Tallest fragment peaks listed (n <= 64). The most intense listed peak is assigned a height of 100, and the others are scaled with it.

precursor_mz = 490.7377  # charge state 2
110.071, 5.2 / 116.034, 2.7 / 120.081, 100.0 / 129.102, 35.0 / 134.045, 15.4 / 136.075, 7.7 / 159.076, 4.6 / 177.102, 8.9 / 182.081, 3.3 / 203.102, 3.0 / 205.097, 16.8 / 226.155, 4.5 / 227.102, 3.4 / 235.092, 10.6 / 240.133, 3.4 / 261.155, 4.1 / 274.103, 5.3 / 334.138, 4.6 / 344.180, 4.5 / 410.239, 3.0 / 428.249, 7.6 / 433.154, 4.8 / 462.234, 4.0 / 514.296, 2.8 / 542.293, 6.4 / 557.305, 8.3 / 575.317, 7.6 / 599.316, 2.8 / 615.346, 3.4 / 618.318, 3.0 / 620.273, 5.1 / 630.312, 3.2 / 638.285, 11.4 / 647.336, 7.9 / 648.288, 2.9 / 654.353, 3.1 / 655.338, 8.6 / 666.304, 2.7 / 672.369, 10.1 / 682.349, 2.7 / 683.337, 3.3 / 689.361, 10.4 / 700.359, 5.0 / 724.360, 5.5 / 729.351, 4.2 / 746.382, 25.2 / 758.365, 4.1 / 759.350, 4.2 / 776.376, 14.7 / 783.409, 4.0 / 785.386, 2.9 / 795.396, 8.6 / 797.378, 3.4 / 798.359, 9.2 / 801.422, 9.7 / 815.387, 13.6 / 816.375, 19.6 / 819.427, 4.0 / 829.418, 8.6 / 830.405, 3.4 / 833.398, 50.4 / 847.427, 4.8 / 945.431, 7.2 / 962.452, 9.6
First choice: FGEKLNGTD (almost certain)
Mass error: -0.2 ppm | Matched intensity: 63% | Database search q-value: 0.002 | Order taken from the database: none
Labelled peaks: y1 (134.045) | y2 (235.092) | y6 (647.336) | y7 (776.376) | y8 (833.398) | b2 (205.097) | b3 (334.138) | b4 (462.234) | b5 (575.317) | b6 (689.361) | b7 (746.382) | b8 (847.427) | y1-H2O (116.034) | y3-H2O (274.103) | y6-NH3 (630.312) | y7-H2O (758.365) | y7-NH3 (759.350) | y8-H2O (815.387) | y8-NH3 (816.375) | b5-H2O (557.305) | b7-NH3 (729.351) | b8-H2O (829.418) | b8-NH3 (830.405) | a2 (177.102) | internal-GT (159.076) | internal-GEKL (428.249) | imm F (120.081)

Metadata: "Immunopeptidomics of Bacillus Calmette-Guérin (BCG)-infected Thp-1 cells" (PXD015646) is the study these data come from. Sample conditions: organism: Homo sapiens infected with Mycobacterium bovis BCG; strain: THP-1; material: macrophage-like cells (PMA-differentiated); treatment: infection with BCG-GFP; extract: HLA class I-bound peptides (W6/32 immunoprecipitation); fraction: pooled even HPLC fractions. The peptides were not produced by a protease digestion step. Acquisition instrument: Orbitrap Fusion Lumos.